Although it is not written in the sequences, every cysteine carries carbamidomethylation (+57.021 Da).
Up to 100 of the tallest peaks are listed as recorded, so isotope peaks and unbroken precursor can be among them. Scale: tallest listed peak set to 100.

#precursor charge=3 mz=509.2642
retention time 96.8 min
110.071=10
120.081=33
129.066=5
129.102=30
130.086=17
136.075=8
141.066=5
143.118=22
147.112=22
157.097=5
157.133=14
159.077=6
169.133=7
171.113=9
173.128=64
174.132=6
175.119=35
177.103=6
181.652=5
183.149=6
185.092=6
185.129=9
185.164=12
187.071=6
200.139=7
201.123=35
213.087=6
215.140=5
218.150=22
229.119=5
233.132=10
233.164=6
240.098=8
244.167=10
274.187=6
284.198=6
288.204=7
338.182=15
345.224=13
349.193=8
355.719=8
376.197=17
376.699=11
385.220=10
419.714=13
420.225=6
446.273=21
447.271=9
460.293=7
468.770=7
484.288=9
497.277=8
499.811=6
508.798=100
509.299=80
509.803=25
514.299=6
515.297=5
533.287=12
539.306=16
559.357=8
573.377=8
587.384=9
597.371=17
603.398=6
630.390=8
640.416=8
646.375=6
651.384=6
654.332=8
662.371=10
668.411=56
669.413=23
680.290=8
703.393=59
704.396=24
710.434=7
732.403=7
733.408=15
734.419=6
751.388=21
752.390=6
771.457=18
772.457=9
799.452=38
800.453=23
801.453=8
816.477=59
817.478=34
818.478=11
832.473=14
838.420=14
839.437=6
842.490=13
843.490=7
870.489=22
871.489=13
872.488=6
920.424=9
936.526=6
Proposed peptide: GLEQFLSPDGHAVR, probability 99%
Mods: none
Formula: C67H104N20O21
Theoretical neutral mass: 1524.7685 Da
Precursor error: +1.5 ppm
Explained intensity: 16%
Cleavages seen: 8 of 13
Protein: Siderophore exporter MmpL5 (mmpL5, P9WJV1)
Residues: 704-717
Taxon: Mycobacterium tuberculosis
Identified fragments: [(175.119, "y1"), (274.187, "y2"), (345.224, "y3"), (539.306, "y5"), (654.332, "y6"), (751.388, "y7"), (376.197, "y7^2"), (838.420, "y8"), (419.714, "y8^2"), (171.113, "b2"), (233.132, "y4-17^2"), (143.118, "a2"), (110.071, "H immonium"), (120.081, "F immonium"), (376.699, "y7^2 13C"), (752.390, "y7 13C")]
Probably mixed in: RLDVLAMAK (2+), giving y1 147.112, y2 218.150, y3 349.193, b3 385.220, y4 420.225, b4 484.288, b5 597.371, b6 668.411, b7 799.452, b8 870.489

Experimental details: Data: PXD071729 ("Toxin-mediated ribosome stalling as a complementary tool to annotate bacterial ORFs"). The sample is from Mycobacterium tuberculosis H37Rv. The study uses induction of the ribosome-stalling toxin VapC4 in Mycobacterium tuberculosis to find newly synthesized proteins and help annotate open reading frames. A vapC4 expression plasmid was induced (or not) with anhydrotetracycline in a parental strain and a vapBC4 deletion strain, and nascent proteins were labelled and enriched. The peptides result from digestion with trypsin. Instrument of acquisition: Orbitrap Eclipse.